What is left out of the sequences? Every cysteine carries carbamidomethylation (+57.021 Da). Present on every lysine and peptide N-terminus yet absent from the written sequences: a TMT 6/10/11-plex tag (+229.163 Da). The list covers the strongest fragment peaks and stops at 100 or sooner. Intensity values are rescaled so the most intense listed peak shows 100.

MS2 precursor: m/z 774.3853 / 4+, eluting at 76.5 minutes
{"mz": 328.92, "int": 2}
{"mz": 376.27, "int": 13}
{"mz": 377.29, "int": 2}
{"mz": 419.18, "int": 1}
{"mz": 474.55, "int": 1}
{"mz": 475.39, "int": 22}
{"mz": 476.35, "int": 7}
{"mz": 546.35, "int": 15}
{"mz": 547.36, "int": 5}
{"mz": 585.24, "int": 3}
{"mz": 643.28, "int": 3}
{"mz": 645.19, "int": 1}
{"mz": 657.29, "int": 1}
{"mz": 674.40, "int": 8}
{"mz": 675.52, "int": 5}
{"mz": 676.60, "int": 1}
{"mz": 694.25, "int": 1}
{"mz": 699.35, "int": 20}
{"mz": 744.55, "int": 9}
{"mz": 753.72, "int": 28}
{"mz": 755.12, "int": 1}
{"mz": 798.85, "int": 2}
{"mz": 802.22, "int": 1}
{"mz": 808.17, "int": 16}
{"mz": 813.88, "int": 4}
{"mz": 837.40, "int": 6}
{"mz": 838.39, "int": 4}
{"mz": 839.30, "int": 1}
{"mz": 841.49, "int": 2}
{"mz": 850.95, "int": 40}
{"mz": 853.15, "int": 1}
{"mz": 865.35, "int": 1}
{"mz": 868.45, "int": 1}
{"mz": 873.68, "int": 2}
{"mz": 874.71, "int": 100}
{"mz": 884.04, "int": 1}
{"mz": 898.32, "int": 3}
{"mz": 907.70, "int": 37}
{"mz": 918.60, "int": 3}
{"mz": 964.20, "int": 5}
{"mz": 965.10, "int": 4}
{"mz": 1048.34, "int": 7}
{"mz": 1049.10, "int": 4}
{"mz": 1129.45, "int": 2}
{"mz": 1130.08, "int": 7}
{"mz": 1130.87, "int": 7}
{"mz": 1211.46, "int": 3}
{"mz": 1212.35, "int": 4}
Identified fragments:
  376.27 y1
  377.29 y1 iso1
  475.39 y2
  476.35 y2 iso1
  546.35 y3
  547.36 y3 iso1
  674.40 y4
  675.52 y4 iso1
  699.35 b16(3+)
  753.72 b17(3+)
  808.17 b18(3+)
  837.40 y5
  838.39 y5 iso1
  964.20 b14(2+)
  1129.45 b17(2+)
Proposed peptide: VVEHHEPLM(ox)TTSCCPAYYQAVK - 99%
Mods: oxidation on M9; Theoretical neutral mass: 3093.5128 Da; Intensity explained: 38%; Bonds covered: 7 of 21; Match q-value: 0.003

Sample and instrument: Organism(s): Paratrimastix pyriformis. Conditions of this sample: material: cells; tmt channels: differential centrifugation subcellular fractions (LOPIT). Enzymatic digestion was performed using trypsin. Data were collected with CID fragmentation on Orbitrap Fusion. Fragment m/z values are accurate only to about 0.5.